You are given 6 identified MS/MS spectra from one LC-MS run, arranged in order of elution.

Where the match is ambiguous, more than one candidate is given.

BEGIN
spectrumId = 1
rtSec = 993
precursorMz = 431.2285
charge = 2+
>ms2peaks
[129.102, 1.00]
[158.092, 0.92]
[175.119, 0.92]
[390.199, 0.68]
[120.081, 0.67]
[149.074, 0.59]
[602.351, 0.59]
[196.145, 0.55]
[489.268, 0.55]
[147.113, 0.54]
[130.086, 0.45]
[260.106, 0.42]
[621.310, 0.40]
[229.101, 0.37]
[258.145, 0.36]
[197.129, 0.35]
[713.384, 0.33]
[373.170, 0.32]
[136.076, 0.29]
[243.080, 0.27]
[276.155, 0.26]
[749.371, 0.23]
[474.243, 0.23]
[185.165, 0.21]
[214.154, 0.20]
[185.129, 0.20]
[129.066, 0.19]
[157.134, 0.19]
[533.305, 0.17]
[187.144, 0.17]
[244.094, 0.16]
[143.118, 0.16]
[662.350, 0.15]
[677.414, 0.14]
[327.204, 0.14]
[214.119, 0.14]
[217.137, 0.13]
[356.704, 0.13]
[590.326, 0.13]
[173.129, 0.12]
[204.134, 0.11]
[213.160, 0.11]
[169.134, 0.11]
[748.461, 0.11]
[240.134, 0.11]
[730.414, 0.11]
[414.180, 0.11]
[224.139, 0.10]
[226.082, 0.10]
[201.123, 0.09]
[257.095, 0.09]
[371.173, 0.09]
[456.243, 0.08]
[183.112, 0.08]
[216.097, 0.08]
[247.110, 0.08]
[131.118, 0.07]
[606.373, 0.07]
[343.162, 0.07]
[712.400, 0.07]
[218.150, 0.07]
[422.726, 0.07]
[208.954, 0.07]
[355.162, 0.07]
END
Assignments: y1+ (147.113), y2+ (276.155), y3+ (390.199), y4+ (489.268), y5+ (602.351), y6+ (730.414), b2+ (260.106), y1-H2O+ (129.102), y1-NH3+ (130.086), y2-H2O+ (258.145), y3-NH3+ (373.170), y6-H2O+ (712.400), y6-NH3+ (713.384), y6-H2O++ (356.704), b2-NH3+ (243.080), int(IVN) (327.204), int(VNE) (343.162), int(IVNE) (456.243)
Matches:
1) MQIVNEK, probability 0.99
Modifications: none; Molecular formula: C36H64N10O12S; Error: -0.2 ppm; Intensity explained: 39%

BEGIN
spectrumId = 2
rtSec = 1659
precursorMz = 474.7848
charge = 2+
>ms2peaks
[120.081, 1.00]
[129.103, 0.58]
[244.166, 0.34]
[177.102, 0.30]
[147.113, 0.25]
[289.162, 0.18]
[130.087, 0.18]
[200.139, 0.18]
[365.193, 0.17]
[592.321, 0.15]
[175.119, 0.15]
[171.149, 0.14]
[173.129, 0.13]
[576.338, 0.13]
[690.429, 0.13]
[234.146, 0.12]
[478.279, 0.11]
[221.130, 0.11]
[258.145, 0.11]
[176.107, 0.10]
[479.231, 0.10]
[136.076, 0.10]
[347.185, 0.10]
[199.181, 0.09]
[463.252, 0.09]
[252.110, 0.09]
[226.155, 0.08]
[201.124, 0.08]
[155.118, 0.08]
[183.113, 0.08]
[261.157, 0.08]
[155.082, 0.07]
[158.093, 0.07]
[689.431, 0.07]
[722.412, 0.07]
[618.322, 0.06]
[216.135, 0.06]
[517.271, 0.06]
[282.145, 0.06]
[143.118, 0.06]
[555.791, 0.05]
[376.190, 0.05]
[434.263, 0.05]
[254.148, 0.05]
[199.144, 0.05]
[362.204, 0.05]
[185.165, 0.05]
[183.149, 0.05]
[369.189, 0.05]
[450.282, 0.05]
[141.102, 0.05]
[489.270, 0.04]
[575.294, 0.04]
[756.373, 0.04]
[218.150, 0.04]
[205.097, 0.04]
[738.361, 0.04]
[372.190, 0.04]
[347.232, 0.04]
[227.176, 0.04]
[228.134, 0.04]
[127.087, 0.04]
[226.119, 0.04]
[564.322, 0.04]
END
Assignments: y1+ (147.113), y2+ (244.166), b2+ (228.134), b3+ (365.193), b5+ (592.321), y1-H2O+ (129.103), y1-NH3+ (130.087), y2-H2O+ (226.155), b3-H2O+ (347.185), b5-NH3+ (575.294), a2+ (200.139), a5+ (564.322), int(IHNL) (478.279)
Matches:
1) NIHNLIPK, probability 0.99
Modifications: none; Molecular formula: C43H73N13O11; Error: -0.2 ppm; Intensity explained: 32%

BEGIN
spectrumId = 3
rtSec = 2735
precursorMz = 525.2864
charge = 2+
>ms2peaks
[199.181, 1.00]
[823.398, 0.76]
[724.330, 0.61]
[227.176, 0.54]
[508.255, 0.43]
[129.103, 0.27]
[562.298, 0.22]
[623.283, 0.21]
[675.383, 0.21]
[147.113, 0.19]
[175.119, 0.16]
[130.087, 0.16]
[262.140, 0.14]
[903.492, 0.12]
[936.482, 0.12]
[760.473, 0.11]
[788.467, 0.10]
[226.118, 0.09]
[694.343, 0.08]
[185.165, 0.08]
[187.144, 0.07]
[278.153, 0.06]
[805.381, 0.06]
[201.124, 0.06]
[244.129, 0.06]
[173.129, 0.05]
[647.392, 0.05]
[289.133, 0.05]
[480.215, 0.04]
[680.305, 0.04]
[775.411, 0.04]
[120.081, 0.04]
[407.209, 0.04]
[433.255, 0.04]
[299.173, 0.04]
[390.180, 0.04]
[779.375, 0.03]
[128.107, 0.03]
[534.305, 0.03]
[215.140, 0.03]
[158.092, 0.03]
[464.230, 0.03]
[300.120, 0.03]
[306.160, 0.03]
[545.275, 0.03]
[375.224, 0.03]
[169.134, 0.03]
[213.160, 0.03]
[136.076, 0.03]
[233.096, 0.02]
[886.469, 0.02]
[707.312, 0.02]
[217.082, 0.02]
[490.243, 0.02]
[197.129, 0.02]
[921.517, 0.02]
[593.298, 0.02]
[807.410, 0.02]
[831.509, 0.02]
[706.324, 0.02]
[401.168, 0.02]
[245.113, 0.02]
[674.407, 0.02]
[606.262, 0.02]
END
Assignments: y1+ (175.119), y2+ (306.160), y3+ (407.209), y4+ (508.255), y5+ (623.283), y6+ (724.330), y7+ (823.398), y8+ (936.482), b2+ (227.176), y1-NH3+ (158.092), y2-NH3+ (289.133), y3-NH3+ (390.180), y4-H2O+ (490.243), y6-H2O+ (706.324), y7-H2O+ (805.381), a2+ (199.181), int(VT-CO) (173.129), int(LV-CO) (185.165), int(VT) (201.124), int(LV) (213.160), int(TD) (217.082), int(TM) (233.096)
Matches:
1) LLVTDTTMR, probability 0.99
Modifications: none; Molecular formula: C44H80N12O15S; Error: -0.4 ppm; Intensity explained: 62%

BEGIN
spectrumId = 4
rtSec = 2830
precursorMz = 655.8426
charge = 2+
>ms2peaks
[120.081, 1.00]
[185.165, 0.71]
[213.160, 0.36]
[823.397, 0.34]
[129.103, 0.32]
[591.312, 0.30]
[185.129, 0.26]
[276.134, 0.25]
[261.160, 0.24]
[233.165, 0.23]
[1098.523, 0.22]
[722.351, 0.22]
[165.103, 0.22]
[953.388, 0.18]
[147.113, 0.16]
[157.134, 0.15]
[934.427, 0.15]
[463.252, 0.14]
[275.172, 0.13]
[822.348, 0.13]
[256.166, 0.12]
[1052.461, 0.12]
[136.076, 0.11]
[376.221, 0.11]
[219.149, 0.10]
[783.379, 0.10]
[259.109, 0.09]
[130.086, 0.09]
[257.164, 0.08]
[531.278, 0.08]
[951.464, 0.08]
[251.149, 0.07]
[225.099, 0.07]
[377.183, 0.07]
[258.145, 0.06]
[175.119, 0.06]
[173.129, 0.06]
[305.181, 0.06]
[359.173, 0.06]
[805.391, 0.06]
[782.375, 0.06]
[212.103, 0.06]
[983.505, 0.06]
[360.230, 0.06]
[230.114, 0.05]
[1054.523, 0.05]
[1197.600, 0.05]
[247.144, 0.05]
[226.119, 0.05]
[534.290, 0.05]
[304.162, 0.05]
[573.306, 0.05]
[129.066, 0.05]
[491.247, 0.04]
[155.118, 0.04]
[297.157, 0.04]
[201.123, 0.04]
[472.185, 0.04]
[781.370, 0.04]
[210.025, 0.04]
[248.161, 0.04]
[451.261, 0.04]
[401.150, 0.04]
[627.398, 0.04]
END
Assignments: y1+ (147.113), y2+ (275.172), y3+ (376.221), y4+ (463.252), y5+ (534.290), y6+ (591.312), y7+ (722.351), y8+ (823.397), y9+ (951.464), y10+ (1098.523), y11+ (1197.600), b2+ (213.160), b3+ (360.230), y1-H2O+ (129.103), y1-NH3+ (130.086), y2-NH3+ (258.145), y6-H2O+ (573.306), y8-H2O+ (805.391), y9-NH3+ (934.427), a2+ (185.165), int(GA) (129.066), int(QT-H2O) (212.103), int(VF-CO) (219.149), int(QT) (230.114), int(VF) (247.144), int(FQ) (276.134), int(FQT-H2O) (359.173), int(FQT) (377.183), imm(F) (120.081)
Matches:
1) IVFQTMGASTQK, probability 0.99
Modifications: none; Molecular formula: C57H95N15O18S; Error: +0.5 ppm; Intensity explained: 63%
Probably co-isolated: IFVMSEDSEGAK (2+, m/z 656.81): b2+ (261.160), y5+ (491.247), y8+ (822.348), y9+ (953.388), y10+ (1052.461)

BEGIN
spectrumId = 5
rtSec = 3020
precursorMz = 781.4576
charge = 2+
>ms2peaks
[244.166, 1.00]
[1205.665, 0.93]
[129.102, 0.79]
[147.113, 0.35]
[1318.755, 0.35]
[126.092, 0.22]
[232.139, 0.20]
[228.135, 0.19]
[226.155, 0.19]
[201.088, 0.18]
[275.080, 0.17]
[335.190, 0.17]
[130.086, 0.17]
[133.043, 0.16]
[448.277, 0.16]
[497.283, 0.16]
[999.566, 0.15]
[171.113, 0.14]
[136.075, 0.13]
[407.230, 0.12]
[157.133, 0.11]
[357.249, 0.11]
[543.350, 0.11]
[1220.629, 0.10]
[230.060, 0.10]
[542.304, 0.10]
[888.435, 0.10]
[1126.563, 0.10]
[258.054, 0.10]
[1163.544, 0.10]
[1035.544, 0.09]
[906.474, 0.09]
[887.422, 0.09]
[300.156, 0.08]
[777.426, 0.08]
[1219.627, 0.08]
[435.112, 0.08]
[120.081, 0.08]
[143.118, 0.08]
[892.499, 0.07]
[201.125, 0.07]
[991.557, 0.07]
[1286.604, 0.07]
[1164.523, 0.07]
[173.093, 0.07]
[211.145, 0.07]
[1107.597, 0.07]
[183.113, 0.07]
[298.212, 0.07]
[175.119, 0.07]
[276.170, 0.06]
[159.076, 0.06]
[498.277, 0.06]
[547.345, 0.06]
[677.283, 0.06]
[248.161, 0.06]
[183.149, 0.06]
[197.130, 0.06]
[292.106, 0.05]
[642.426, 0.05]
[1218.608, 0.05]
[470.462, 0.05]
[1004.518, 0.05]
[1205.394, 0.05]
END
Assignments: y1+ (147.113), y2+ (244.166), y3+ (357.249), b2+ (171.113), b6+ (542.304), b10+ (892.499), b13+ (1205.665), b14+ (1318.755), y1-H2O+ (129.102), y1-NH3+ (130.086), y2-H2O+ (226.155), a2+ (143.118), int(VVV) (298.212)
Matches:
1) VAASGRPGPVVVDIPK, probability 0.90
Modifications: none; Molecular formula: C70H120N20O20; Error: +1.2 ppm; Intensity explained: 47%

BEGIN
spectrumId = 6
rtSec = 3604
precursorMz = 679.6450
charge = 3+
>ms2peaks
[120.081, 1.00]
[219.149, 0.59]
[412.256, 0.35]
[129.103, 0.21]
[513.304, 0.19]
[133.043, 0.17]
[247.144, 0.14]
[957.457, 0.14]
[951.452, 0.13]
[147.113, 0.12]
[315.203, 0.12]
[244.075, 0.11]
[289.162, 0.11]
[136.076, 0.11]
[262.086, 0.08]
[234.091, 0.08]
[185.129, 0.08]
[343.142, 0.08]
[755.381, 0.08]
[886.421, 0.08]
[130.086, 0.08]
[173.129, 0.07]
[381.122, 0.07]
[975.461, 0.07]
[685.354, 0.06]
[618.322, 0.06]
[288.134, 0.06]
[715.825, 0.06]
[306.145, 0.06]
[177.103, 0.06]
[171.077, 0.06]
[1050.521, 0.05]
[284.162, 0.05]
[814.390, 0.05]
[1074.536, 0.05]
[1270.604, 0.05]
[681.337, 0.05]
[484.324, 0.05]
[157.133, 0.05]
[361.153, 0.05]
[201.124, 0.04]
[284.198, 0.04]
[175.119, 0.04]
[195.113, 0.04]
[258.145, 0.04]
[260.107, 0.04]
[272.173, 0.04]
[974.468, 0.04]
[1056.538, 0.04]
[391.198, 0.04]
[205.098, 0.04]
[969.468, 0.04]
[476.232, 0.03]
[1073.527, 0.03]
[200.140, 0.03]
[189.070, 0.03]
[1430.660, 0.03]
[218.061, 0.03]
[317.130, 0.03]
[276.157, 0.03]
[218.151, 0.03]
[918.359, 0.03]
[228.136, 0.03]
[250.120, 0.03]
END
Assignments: y1+ (147.113), y2+ (218.151), y3+ (315.203), y4+ (412.256), y5+ (513.304), y7+ (685.354), y8+ (814.390), y9+ (951.452), y9++ (476.232), y10+ (1050.521), y12+ (1270.604), y13++ (715.825), b2+ (247.144), y1-H2O+ (129.103), y1-NH3+ (130.086), y2-H2O+ (200.140), y2-NH3+ (201.124), a2+ (219.149), int(PP) (195.113), int(C[+57.0215]G) (218.061), int(C[+57.0215]T-CO) (234.091), int(C[+57.0215]T-H2O) (244.075), int(VC[+57.0215]) (260.107), int(C[+57.0215]T) (262.086), int(VC[+57.0215]G) (317.130), int(VC[+57.0215]T-H2O) (343.142), int(VC[+57.0215]T) (361.153), int(C[+57.0215]GY) (381.122), imm(F) (120.081), imm(C(cam)) (133.043), imm(Y) (136.076)
Matches:
1) FVC[+57.0215]TVC[+57.0215]GYVHEGDTPPAK, probability 0.99
Modifications: carbamidomethylation on C3 and carbamidomethylation on C6; Molecular formula: C89H133N23O28S2; Error: -0.0 ppm; Intensity explained: 71%

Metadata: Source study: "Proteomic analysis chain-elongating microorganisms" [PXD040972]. A chain-elongating enrichment culture dominated by Clostridium kluyveri was grown in batch bioreactors with ethanol as the only substrate (or with added acetate or butyrate) to test whether the catabolic stoichiometry shifts, for example to direct ethanol-to-hexanoate conversion. Whole-cell shotgun proteomics compared biomass from the inoculum with samples taken at the start of later metabolic phases of the ethanol-only batch, each injected in technical replicate. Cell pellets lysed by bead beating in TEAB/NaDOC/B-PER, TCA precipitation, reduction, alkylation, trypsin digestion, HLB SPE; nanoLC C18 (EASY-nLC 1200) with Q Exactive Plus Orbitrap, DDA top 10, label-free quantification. Experimental condition: organism: Clostridium kluyveri-dominated enrichment culture; material: cell pellet; medium: mineral medium. The proteins underwent trypsin digestion. MS2 fragmentation method: HCD.